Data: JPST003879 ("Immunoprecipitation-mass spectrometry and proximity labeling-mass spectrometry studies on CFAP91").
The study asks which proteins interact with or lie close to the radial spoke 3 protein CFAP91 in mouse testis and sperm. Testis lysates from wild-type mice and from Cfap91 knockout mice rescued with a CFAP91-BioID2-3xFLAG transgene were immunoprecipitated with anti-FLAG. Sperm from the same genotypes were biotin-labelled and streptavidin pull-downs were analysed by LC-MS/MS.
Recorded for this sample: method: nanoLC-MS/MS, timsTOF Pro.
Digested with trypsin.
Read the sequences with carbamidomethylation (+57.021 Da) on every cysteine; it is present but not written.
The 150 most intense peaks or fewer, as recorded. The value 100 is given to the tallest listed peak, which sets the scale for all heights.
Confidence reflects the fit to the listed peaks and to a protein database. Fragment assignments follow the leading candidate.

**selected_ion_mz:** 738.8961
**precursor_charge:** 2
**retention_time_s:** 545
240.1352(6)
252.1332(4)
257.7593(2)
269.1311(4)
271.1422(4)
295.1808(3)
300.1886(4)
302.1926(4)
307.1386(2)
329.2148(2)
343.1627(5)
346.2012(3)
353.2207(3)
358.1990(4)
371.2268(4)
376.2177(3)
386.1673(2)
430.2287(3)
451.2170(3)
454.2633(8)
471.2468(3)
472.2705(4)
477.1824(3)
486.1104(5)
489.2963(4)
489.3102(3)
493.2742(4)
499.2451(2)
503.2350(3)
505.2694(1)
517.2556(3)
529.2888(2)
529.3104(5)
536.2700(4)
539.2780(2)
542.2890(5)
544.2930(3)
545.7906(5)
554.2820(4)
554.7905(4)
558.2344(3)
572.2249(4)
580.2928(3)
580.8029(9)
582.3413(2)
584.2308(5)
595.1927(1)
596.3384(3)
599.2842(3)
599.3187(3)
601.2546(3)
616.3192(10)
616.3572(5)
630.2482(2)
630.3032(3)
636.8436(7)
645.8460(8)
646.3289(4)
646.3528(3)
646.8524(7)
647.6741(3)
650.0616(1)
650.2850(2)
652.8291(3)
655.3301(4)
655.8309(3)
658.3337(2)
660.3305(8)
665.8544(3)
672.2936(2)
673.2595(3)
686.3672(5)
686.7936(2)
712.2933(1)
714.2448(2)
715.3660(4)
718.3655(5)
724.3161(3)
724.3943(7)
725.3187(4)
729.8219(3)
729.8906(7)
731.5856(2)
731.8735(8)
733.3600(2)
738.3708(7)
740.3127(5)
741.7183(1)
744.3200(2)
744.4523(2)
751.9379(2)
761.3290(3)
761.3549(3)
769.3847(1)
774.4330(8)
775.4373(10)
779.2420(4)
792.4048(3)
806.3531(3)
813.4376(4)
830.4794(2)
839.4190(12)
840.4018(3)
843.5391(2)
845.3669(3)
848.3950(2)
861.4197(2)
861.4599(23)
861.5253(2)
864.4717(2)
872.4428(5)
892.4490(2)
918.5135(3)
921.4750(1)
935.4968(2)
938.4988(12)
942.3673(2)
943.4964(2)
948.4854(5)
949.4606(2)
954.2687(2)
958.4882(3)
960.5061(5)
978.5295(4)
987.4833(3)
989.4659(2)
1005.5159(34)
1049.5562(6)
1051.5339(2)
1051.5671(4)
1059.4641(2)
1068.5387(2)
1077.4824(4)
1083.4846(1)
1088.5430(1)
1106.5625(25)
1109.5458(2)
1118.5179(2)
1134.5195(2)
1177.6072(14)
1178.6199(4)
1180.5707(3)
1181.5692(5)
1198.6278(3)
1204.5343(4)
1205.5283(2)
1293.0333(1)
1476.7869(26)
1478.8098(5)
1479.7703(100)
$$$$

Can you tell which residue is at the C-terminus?
Lysine, i.e. K.

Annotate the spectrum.
300.1886 -> b3; 353.2207 -> b4-H2O; 371.2268 -> b4; 454.2633 -> b5-H2O; 472.2705 -> b5; 529.2888 -> b6; 580.2928 -> y12-H2O²⁺; 580.8029 -> y12-NH3²⁺; 616.3192 -> b7; 616.3572 -> y5; 636.8436 -> y13-H2O²⁺; 645.8460 -> y13²⁺; 646.3528 -> y13²⁺ 13C; 686.3672 -> y14-H2O²⁺; 729.8906 -> precursor-H2O²⁺; 774.4330 -> y7; 861.4197 -> b10; 861.4599 -> y8; 948.4854 -> y9; 989.4659 -> b11; 1005.5159 -> y10; 1088.5430 -> y11-H2O; 1106.5625 -> y11; 1118.5179 -> b12; 1177.6072 -> y12; 1178.6199 -> y12 13C; 1476.7869 -> precursor

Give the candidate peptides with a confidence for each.
SVLATGSSSAQELVK
Assignment confidence: 99%

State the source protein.
Ras-associating and dilute domain-containing protein (Radil, Q69Z89), residues 109 to 123.

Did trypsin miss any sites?
Count: 0.

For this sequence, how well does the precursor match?
-3.7 ppm, based on a calculated m/z of 738.8988.

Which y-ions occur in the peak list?
y5, y7, y8, y9, y10, y11, y12 and y13.